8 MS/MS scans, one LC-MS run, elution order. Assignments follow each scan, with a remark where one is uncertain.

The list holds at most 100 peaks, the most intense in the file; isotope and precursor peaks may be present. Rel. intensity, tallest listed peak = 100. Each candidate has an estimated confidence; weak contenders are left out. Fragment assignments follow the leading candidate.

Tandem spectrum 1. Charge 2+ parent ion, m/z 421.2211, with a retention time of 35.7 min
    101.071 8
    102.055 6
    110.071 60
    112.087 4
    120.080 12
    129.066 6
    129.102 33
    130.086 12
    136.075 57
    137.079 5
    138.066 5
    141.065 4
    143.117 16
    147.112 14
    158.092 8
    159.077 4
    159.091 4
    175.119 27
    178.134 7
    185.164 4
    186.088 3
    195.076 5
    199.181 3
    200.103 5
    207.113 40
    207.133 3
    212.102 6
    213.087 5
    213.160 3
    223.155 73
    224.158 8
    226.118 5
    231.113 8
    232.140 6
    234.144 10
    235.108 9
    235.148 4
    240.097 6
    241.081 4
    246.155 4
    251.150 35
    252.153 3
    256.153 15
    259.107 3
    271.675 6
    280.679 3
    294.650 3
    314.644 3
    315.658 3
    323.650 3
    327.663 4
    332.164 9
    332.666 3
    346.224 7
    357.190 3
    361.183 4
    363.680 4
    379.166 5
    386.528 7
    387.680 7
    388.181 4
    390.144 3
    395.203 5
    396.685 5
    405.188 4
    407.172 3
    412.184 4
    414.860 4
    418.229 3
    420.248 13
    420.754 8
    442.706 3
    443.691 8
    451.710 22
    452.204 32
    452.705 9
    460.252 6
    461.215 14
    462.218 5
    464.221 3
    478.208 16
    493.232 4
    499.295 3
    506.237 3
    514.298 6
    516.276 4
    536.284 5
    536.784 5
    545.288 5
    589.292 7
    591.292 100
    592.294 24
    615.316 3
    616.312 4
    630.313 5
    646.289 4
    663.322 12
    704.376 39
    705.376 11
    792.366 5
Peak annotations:
591.292 y5
223.155 a2
110.071 imm. H
704.376 y6
251.150 b2
175.119 y1
592.294 y5 isotope
478.208 y4
705.376 y6 isotope
224.158 a2 isotope
158.092 y1-NH3
346.224 b3-H2O
246.155 y2
112.087 imm. R-NH3
407.172 y3
390.144 y3-NH3
252.153 b2 isotope
Proposed peptide: HIIAC[+58.0055]AR, high

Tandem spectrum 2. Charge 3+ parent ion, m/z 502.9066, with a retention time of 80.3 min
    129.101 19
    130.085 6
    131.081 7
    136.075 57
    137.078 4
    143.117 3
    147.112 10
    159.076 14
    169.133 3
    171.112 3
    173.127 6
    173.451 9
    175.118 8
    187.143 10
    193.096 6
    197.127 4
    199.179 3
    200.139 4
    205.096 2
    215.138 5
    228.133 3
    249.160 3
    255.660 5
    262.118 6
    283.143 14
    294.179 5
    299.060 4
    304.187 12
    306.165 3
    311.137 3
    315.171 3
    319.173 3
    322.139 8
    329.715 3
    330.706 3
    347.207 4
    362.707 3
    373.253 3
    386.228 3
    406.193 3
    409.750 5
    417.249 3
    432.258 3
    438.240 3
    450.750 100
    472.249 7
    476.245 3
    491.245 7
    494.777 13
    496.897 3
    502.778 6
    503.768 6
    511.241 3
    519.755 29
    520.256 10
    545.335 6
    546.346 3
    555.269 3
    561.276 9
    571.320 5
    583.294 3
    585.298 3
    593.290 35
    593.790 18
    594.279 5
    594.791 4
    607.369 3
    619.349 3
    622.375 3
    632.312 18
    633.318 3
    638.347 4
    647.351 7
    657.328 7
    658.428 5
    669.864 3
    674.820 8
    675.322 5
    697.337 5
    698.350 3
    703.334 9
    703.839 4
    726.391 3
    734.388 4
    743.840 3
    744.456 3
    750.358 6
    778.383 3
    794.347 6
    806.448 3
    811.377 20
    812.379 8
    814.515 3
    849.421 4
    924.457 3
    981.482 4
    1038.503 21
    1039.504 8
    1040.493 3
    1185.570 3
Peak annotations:
136.075 imm. Y
593.290 y10++
519.755 y9++
1038.503 y9
811.377 y6
129.101 y1-H2O
593.790 y10++ isotope
159.076 b2
147.112 y1
520.256 y9++ isotope
703.334 y12++
322.139 b3
812.379 y6 isotope
674.820 y11++
1039.504 y9 isotope
491.245 y8++
131.081 a2
130.085 y1-NH3
794.347 y6-NH3
262.118 FGG internal
675.322 y11++ isotope
294.179 y2
697.337 y5
137.078 imm. Y isotope
981.482 y8
703.839 y12++ isotope
406.193 y6++
1185.570 y10
583.294 y4
228.133 GGI internal
511.241 y9-NH3++
924.457 y7
496.897 prec-H2O+++
Proposed peptide: TGYFGGINNC[+58.0055]KFK, high

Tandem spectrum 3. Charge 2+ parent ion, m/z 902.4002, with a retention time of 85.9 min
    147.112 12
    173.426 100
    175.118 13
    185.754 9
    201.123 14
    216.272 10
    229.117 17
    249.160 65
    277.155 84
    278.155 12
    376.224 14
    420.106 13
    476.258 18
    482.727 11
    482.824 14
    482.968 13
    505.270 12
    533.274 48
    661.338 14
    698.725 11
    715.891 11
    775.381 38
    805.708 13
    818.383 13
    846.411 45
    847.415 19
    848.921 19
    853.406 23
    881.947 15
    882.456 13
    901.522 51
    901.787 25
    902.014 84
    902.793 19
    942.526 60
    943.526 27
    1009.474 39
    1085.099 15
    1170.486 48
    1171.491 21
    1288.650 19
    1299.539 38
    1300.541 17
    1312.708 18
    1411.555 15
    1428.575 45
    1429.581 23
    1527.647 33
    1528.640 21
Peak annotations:
277.155 b2
249.160 a2
1170.486 y10
533.274 y5
1428.575 y12
846.411 y8
1009.474 y9
775.381 y7
1299.539 y11
1527.647 y13
1429.581 y12 isotope
1528.640 y13 isotope
1171.491 y10 isotope
847.415 y8 isotope
476.258 y4
1300.541 y11 isotope
229.117 VE internal
1411.555 y12-NH3
201.123 VE-CO internal
376.224 b3
661.338 y6
420.106 EEC[+58.0055] internal
147.112 y1
505.270 b4
Proposed peptide: LYVEEC[+58.0055]YANQGPTMK, high

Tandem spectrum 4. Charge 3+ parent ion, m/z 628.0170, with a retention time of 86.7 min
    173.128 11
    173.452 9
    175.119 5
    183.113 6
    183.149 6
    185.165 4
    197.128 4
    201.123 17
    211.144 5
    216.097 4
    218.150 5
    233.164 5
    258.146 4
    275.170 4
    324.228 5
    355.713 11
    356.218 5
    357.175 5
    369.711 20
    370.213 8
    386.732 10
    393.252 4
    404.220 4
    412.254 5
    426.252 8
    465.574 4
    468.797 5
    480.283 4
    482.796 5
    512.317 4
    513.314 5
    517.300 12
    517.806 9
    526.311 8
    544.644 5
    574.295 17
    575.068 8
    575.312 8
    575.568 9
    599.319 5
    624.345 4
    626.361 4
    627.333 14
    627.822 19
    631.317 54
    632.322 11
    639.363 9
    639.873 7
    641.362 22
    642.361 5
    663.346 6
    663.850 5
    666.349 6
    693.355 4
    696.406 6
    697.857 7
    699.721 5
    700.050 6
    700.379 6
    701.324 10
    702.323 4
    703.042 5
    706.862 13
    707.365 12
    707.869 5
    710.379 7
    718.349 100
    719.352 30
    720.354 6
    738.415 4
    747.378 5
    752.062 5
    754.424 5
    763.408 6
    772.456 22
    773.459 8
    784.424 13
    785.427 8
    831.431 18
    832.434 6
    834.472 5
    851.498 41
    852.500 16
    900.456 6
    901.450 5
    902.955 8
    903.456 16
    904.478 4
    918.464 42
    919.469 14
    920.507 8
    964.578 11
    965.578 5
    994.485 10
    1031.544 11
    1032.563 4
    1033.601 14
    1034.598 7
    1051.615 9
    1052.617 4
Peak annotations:
718.349 y7
631.317 y6
918.464 y9
851.498 b8
719.352 y7 isotope
641.362 b6
369.711 b7++
831.431 y8
574.295 y5
201.123 LS internal
852.500 b8 isotope
919.469 y9 isotope
1033.601 b10-H2O
517.300 b10-H2O++
173.128 LS-CO internal
1031.544 y10
964.578 b9
632.322 y6 isotope
701.324 y7-NH3
1051.615 b10
517.806 b10-H2O++ isotope
526.311 b10++
426.252 b8++
370.213 b7++ isotope
1034.598 b10-H2O isotope
832.434 y8 isotope
900.456 y9-H2O
183.113 LS-H2O internal
183.149 LP-CO internal
720.354 y7 2nd isotope
211.144 LP internal
642.361 b6 isotope
324.228 LPI internal
834.472 b8-NH3
482.796 b9++
965.578 b9 isotope
738.415 b7
1052.617 b10 isotope
258.146 a3
702.323 y7-NH3 isotope
275.170 y2
Proposed peptide: VADKNLPILSLSGGNQQK, very high

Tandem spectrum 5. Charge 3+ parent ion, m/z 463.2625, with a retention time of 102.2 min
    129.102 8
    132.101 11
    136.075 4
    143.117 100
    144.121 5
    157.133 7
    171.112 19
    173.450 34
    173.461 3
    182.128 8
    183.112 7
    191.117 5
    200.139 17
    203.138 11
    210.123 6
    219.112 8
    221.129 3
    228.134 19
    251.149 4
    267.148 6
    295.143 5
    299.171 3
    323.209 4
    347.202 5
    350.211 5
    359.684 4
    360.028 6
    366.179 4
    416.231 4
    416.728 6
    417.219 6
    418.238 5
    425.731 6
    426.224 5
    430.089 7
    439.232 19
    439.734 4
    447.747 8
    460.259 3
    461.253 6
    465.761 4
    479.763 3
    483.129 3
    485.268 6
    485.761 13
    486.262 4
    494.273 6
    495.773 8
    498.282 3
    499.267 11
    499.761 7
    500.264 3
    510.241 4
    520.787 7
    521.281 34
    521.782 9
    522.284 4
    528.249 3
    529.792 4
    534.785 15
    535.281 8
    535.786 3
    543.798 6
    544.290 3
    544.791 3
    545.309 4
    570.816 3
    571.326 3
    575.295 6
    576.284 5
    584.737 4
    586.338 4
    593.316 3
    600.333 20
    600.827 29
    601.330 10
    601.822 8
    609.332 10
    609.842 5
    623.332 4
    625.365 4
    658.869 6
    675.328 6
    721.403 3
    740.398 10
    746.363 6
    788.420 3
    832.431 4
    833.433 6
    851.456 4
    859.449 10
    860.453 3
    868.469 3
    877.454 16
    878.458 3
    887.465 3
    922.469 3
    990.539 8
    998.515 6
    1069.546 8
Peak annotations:
143.117 a2
600.827 y10-NH3++
600.333 y10-H2O++
171.112 b2
439.232 y7++
877.454 y7
203.138 y2
132.101 y1
609.332 y10++
601.330 y10-NH3++ isotope
740.398 y6
859.449 y7-H2O
990.539 y8
495.773 y8++
494.273 IHDK internal
658.869 y11++
144.121 a2 isotope
350.211 y3
545.309 y9++
366.179 IHD internal
625.365 y5
439.734 y7++ isotope
878.458 y7 isotope
299.171 b3
593.316 b10++
860.453 y7-H2O isotope
Proposed peptide: AVQVIHDKFFAI, very high

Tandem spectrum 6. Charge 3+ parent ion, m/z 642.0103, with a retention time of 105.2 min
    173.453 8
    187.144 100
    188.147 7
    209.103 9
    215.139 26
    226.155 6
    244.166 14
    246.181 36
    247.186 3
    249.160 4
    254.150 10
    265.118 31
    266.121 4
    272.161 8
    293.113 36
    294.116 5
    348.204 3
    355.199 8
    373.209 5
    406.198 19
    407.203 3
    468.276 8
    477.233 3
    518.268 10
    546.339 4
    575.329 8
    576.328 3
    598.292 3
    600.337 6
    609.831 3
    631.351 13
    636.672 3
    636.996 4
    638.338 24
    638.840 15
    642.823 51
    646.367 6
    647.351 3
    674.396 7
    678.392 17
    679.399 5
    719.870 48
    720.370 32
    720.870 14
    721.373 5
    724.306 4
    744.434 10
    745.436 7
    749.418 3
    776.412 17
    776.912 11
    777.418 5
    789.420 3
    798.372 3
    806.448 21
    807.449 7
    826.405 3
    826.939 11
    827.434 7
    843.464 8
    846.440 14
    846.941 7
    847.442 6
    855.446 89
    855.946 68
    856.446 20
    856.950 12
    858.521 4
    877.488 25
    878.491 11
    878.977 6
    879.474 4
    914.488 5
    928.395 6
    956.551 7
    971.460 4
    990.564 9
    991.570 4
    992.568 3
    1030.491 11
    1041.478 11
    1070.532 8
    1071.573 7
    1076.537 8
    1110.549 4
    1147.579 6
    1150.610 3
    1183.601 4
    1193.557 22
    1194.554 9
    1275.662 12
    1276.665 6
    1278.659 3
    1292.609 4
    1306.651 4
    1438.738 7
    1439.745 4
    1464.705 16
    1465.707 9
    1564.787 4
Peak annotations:
187.144 a2
855.446 y16++
855.946 y16++ isotope
719.870 y13++
246.181 y2
720.370 y13++ isotope
215.139 b2
638.338 y12++
856.446 y16++ 2nd isotope
776.412 y14++
638.840 y12++ isotope
244.166 a3
720.870 y13++ 2nd isotope
846.440 y16-H2O++
631.351 b6-H2O
1275.662 y12
856.950 y16++ 3rd isotope
776.912 y14++ isotope
826.939 y15++
254.150 b3-H2O
272.161 b3
355.199 b4-H2O
468.276 b5-H2O
843.464 y8
827.434 y15++ isotope
1438.738 y13
846.941 y16-H2O++ isotope
956.551 y9
188.147 a2 isotope
1071.573 y10
847.442 y16-H2O++ 2nd isotope
600.337 y6
1276.665 y12 isotope
721.373 y13++ 3rd isotope
373.209 b4
777.418 y14++ 2nd isotope
1439.745 y13 isotope
609.831 y11++
247.186 y2 isotope
Proposed peptide: TLGTIYGFDISRPAADVK, very high

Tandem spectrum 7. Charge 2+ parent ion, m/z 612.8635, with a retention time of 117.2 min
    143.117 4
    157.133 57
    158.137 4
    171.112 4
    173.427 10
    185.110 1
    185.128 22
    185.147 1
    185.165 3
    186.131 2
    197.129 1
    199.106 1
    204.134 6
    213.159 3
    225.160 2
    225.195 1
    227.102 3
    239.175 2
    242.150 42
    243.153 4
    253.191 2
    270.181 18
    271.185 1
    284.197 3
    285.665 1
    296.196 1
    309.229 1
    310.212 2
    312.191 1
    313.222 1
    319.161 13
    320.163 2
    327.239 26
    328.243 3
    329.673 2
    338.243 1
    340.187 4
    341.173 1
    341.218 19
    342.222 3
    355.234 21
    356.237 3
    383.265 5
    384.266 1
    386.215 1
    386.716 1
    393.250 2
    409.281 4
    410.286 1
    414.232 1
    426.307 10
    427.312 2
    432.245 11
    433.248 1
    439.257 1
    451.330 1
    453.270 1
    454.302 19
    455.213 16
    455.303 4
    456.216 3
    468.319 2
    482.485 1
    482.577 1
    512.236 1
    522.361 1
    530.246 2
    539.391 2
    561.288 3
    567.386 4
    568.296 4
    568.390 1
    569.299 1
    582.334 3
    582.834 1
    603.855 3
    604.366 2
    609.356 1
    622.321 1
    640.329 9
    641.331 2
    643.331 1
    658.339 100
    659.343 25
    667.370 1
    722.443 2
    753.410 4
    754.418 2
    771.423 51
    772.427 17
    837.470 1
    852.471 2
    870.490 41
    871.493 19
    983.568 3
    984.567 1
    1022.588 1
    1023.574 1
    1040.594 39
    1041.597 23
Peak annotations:
242.150 b2
870.490 y8
327.239 a3
355.234 b3
871.493 y8 isotope
432.245 y4
243.153 b2 isotope
983.568 y9
356.237 b3 isotope
328.243 a3 isotope
603.855 prec-H2O++
310.212 LVP internal
984.567 y9 isotope
433.248 y4 isotope
439.257 ELVP internal
414.232 y4-H2O
Proposed peptide: QLLELVPGDLK, low

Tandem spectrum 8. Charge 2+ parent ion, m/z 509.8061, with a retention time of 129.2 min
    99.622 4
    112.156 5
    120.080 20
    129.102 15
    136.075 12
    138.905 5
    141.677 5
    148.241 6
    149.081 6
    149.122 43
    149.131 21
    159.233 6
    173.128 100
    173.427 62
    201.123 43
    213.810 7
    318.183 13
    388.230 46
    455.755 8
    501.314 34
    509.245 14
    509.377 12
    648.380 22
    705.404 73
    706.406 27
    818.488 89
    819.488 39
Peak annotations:
173.128 a2
818.488 y8
705.404 y7
388.230 y4
201.123 b2
819.488 y8 isotope
501.314 y5
706.406 y7 isotope
648.380 y6
120.080 imm. F
318.183 LGF internal
Proposed peptide: SILGFLGVGR, very high

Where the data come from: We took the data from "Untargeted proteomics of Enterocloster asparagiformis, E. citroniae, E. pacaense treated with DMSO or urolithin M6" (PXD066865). The sample: material: cell lysate; treatment: vehicle (DMSO); time: 4 h. Digest: trypsin. What were the spectra measured on? Orbitrap Fusion.